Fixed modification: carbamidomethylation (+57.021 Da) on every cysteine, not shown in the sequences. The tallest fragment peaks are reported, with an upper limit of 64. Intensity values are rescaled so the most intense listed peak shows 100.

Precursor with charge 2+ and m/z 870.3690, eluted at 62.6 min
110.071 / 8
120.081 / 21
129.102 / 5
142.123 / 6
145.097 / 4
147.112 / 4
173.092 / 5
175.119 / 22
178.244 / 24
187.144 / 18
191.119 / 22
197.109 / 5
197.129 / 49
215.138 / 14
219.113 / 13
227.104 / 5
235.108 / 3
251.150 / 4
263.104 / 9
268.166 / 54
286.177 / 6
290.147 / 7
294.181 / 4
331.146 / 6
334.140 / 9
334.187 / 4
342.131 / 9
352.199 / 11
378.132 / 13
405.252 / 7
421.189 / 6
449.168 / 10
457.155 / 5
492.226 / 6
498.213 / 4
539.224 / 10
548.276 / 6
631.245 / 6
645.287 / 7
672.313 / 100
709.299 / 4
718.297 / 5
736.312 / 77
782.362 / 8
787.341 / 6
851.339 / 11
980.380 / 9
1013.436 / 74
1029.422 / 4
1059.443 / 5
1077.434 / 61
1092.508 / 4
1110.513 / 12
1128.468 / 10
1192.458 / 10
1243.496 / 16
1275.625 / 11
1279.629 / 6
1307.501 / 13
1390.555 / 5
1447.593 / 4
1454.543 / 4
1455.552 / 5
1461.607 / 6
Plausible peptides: {"LTAFDDPEDPM[Oxidation]AMDR": "98%"}
Molecular formula: C72H110N18O28S2; Theoretical neutral mass: 1738.7178 Da; Precursor error: +3.2 ppm; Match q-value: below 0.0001; Protein match: Cysteine-rich domain-containing protein (Moth_0810, Q2RKB1); Position in protein: 158-172; Organism: Moorella thermoacetica
Annotated peaks: 120.081 (immonium F); 145.097 (int(TA-CO)); 173.092 (int(TA)); 175.119 (y(1)); 187.144 (a(2)); 191.119 (int(AF-CO)); 197.129 (b(2)-H2O); 215.138 (b(2)); 219.113 (int(AF)); 227.104 (int(PE)); 235.108 (int(FD-CO)); 263.104 (int(FD)); 268.166 (b(3)-H2O); 286.177 (b(3)); 290.147 (y(2)); 334.140 (int(AFD)); 342.131 (int(DPE)); 378.132 (int(FDD)); 421.189 (y(3)); 449.168 (int(AFDD)); 457.155 (int(DDPE)); 492.226 (y(4)); 539.224 (y(9)++); 548.276 (b(5)); 645.287 (b(6)-H2O); 672.313 (y(6)-CH4SO); 718.297 (y(6)-H2O); 736.312 (y(6)); 787.341 (y(7)-CH4SO); 851.339 (y(7)); 980.380 (y(8)); 1013.436 (y(9)-CH4SO); 1059.443 (y(9)-H2O); 1077.434 (y(9)); 1128.468 (y(10)-CH4SO); 1192.458 (y(10)); 1243.496 (y(11)-CH4SO); 1307.501 (y(11)); 1390.555 (y(12)-CH4SO); 1454.543 (y(12)); 1455.552 (y(12) M+1); 1461.607 (y(13)-CH4SO)

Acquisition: Source organism: Moorella thermoacetica ATCC 39073. Sample conditions: strain: ATCC 39073. The proteins had been digested by trypsin. The instrument in this experiment was Orbitrap Fusion Lumos; ions were fragmented by HCD.